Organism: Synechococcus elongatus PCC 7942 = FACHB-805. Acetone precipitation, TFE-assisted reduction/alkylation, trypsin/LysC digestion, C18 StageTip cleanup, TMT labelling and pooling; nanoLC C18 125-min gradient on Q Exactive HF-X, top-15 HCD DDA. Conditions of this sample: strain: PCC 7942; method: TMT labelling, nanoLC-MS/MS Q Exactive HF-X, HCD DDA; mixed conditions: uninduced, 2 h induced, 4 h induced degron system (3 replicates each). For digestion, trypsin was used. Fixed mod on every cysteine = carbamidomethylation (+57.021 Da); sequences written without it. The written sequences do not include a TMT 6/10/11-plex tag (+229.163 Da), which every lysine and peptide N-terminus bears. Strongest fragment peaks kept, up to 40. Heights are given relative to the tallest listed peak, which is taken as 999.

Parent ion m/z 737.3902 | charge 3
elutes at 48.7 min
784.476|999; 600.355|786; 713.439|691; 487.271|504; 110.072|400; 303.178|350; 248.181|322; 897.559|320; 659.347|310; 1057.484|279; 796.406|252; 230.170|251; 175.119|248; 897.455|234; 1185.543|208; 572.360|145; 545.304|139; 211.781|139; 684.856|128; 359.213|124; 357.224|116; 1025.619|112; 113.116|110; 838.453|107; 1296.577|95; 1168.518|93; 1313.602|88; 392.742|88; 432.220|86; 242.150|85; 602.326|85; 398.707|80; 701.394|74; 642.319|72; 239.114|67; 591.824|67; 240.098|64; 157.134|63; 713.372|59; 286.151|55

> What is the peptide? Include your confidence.
EQILALQQCTHNLEQR
Match confidence: confident, 99%
Other candidates: none

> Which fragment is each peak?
[(784.48, "b5"), (600.36, "b3"), (713.44, "b4"), (487.27, "b2"), (110.07, "imm. H"), (303.18, "y2"), (897.56, "b6"), (659.35, "y5"), (1057.48, "y8"), (796.41, "y6"), (230.17, "cleaved tag"), (175.12, "y1"), (897.46, "y7"), (1185.54, "y9"), (572.36, "a3"), (545.30, "y4"), (359.21, "b1"), (1025.62, "b7"), (1296.58, "y10-NH3"), (1168.52, "y9-NH3"), (1313.60, "y10"), (432.22, "y3"), (242.15, "int QI"), (398.71, "y6^2"), (642.32, "y5-NH3"), (239.11, "int TH"), (286.15, "y2-NH3")]

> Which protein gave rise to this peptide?
Uncharacterized protein mut3D (mut3D, O05160), residues 134 to 149 (not unique: other genes encoding it, 1).

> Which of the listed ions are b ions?
b1, b2, b3, b4, b5, b6 and b7.